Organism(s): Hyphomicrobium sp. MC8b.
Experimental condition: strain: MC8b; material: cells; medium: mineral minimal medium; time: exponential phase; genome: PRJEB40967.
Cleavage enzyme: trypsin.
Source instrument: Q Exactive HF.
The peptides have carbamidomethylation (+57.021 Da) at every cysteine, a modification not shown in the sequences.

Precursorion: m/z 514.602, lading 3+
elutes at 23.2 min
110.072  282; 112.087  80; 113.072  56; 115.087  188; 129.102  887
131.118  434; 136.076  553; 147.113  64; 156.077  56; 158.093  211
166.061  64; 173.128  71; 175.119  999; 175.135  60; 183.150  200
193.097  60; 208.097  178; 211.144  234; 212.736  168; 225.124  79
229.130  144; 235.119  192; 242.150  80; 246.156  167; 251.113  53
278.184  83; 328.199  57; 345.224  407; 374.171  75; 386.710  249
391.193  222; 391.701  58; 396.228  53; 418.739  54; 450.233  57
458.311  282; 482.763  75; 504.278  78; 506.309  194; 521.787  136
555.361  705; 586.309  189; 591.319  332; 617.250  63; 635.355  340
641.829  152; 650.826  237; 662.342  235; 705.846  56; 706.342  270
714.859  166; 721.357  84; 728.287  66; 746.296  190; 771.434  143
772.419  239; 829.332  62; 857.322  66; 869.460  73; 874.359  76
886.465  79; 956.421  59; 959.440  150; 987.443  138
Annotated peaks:
y_1+ +R 175.119
y_2+ +A 246.156
y_3+ +V 345.224
y_4+ +I 458.311
y_5+ +P 555.361
y_5++ 278.184
y_7+ +SE 771.434
y_8+ +D 886.465
y_9++ +R 521.787
y_10++ +E 586.309
y_11++ +E 650.826
y_12++ +Q 714.859
b_2+ +LQ 242.150
b_8+ 987.443
y_1-NH3+ 158.093
y_2-NH3+ 229.130
y_3-NH3+ 328.199
y_11-H2O++ 641.829
y_12-H2O++ 705.846
y_12-NH3++ 706.342
b_2-NH3+ 225.124
a_8+ 959.440
internal PI-CO 183.150
internal PI 211.144
immonium R-NH3 112.087
Candidate: LQEERDSEPIVAR (prob. 99%)
Elemental formula: C64H108N20O24; Calculated mass: 1540.7845 Da; Bond coverage: 11 of 12; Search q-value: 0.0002; Observed mass: 1540.784 Da; Order taken from the database: S7-E8